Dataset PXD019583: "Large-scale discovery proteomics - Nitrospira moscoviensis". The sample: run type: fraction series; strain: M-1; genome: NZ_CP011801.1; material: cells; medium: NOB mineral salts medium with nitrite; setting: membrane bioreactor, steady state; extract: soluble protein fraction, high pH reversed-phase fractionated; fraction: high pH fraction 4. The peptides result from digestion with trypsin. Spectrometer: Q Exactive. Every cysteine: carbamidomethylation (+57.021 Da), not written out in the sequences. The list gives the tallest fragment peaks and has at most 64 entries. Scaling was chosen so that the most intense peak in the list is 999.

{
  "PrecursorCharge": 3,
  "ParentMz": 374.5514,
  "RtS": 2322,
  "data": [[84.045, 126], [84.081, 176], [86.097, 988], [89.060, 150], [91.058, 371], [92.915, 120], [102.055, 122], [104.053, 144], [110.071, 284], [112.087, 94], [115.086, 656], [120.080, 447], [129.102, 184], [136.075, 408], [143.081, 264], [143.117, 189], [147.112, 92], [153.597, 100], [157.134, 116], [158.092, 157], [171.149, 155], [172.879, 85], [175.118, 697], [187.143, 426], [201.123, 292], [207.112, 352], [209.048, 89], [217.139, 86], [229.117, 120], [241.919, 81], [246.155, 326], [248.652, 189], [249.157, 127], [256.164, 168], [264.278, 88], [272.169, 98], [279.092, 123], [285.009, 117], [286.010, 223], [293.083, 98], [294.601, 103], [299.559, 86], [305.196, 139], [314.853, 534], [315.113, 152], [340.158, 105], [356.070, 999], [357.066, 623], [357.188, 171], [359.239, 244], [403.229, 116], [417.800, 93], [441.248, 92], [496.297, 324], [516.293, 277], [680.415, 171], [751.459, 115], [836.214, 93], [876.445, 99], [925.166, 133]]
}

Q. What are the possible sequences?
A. AAVEAALHAIR, 99%

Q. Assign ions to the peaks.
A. imm E-H2O at 84.05, imm L/I at 86.10, imm E at 102.06, imm H at 110.07, imm R-NH3 at 112.09, a2 at 115.09, b2 at 143.08, y1-NH3 at 158.09, y1 at 175.12, y4^2+ at 248.65, internal AAL at 256.16, y5^2+ at 305.20, y3 at 359.24, y4 at 496.30, y6 at 680.42, y7 at 751.46